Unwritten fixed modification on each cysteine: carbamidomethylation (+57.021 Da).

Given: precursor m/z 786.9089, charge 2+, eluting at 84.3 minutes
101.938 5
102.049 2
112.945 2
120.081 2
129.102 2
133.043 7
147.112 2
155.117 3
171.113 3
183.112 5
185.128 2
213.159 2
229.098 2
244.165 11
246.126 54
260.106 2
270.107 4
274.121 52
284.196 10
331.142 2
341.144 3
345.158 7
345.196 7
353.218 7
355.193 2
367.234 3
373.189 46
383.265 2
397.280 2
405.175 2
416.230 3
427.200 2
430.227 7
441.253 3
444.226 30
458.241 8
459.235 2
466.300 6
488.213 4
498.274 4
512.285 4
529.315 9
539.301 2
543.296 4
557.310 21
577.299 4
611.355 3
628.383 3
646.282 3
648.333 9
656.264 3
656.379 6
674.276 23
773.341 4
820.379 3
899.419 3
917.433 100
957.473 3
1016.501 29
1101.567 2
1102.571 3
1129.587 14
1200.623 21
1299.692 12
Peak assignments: 120.081: imm. F, 129.102: y1-H2O, 133.043: a1, 147.112: y1, 171.113: VA internal, 185.128: AL internal, 213.159: LV internal, 244.165: y2, 246.126: a2, 270.107: PGD internal, 274.121: b2, 284.196: LVA internal, 341.144: PGDA internal, 345.196: a3, 355.193: y3-H2O, 367.234: LVPG internal, 373.189: b3, 383.265: VALV internal, 397.280: LVAL internal, 405.175: AFGE internal, 416.230: a4, 430.227: y4, 444.226: b4, 488.213: PGDAF internal, 529.315: a5, 539.301: b5-H2O, 557.310: b5, 577.299: y5, 628.383: a6, 648.333: y6, 656.379: b6, 820.379: y8, 899.419: y9-H2O, 917.433: y9, 1016.501: y10, 1129.587: y11, 1299.692: y13
Peptide: CLVALVPGDAFGEPK, 99%
PTMs: only the fixed ones
Molecular formula: C71H113N17O21S
Calculated monoisotopic mass: 1571.8018 Da
Bond coverage: 11 of 14
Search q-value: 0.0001
Measured neutral mass: 1571.803 Da

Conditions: This one is from Marchantia polymorpha. Proteolytic enzyme: trypsin. Acquisition details: instrument Q Exactive Plus, fragmentation HCD.